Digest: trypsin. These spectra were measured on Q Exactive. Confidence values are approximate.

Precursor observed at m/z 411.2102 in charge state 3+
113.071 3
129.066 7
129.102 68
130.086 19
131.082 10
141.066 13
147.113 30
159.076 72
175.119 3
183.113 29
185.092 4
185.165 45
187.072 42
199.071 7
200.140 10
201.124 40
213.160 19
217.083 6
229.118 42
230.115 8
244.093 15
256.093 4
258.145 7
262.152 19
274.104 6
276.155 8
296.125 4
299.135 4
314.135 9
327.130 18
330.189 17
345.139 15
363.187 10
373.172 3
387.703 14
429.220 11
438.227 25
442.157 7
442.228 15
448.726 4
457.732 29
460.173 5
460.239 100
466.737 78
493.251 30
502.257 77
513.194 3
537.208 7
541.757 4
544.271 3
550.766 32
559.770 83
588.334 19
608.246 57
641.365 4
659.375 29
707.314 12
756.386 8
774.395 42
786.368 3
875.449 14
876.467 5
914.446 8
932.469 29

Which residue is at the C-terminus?
Lysine [K].

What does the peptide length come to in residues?
12 residues long.

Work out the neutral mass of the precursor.
Neutral mass: 1230.609 Da; formula: (m/z − 1.00728) × 3.

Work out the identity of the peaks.
147.113  y1 +K
276.155  y2 +E
363.187  y3 +S
460.239  y4 +P
588.334  y5 +K
659.375  y6 +A
330.189  y6^2
774.395  y7 +D
387.703  y7^2
875.449  y8 +T
438.227  y8^2
932.469  y9 +G
466.737  y9^2
502.257  y10^2 +A
559.770  y11^2 +D
229.118  b2 +ID
129.102  y1-H2O
130.086  y1-NH3
258.145  y2-H2O
442.228  y4-H2O
641.365  y6-H2O
756.386  y7-H2O
429.220  y8-H2O^2
457.732  y9-H2O^2
493.251  y10-H2O^2
550.766  y11-H2O^2
201.124  a2
129.066  AG internal
131.082  GT-CO internal
141.066  GT-H2O internal
159.076  GT internal
185.092  PS internal
187.072  DA internal
199.071  TD-H2O internal
200.140  AK internal
217.083  TD internal
230.115  AGT internal
244.093  DAG internal
256.093  GTD-H2O internal
274.104  GTD internal
296.125  PSE-H2O internal
314.135  PSE internal
345.139  DAGT internal

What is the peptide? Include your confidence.
IDAGTDAKPSEK
P(correct): 99%
Close rivals: none in contention

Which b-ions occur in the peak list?
b2.

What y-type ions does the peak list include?
y1, y2, y3, y4, y5, y6, y7, y8, y9, y10 and y11.